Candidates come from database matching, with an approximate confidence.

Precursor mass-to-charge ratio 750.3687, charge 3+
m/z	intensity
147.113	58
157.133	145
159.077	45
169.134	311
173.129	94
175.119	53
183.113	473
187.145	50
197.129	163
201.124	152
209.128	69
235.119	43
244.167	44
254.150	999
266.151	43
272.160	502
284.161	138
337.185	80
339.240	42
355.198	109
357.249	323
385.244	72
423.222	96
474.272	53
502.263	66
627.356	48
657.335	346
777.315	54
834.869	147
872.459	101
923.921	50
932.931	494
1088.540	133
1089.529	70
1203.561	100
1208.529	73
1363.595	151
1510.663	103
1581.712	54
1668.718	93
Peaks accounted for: 147.11 (y1 +K), 423.22 (y3 +FE), 657.34 (y5 +PH), 872.46 (y7 +SK), 1088.54 (y9 +SE), 1203.56 (y10 +D), 1363.60 (y11 +C(cam)), 1510.66 (y12 +F), 1581.71 (y13 +A), 1668.72 (y14 +S), 834.87 (y14++), 932.93 (y16++ +PV), 201.12 (b2 +LS), 272.16 (b3 +A), 385.24 (b4 +I), 923.92 (y16-H2O++), 183.11 (b2-H2O), 254.15 (b3-H2O), 173.13 (a2), 244.17 (a3), 357.25 (a4), 159.08 (SA internal), 169.13 (PV-CO internal), 197.13 (PV internal), 235.12 (PH internal), 266.15 (PVS-H2O internal), 284.16 (PVS internal), 355.20 (PVSA internal), 502.26 (PVSAF internal)
Leading candidate: LSAIPVSAFC(cam)DSESKPHFEK
Match confidence: very strong
Molecular formula: C100H153N25O32S
Intensity explained: 88%
Cleavages seen: 13 of 19
Measured neutral mass: 2248.084 Da
Order taken from the database: L1-S2, P5-V6, S12-E13, S14-K15, P16-H17, F18-E19

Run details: Taxon: Rattus norvegicus. Conditions of this sample: strain: Sprague-Dawley; material: liver; treatment: disulfiram; dose: 100 mg/kg body weight; medium: standard diet; time: 12 weeks. The digesting enzyme was trypsin. Spectra from Q Exactive, fragmentation method HCD.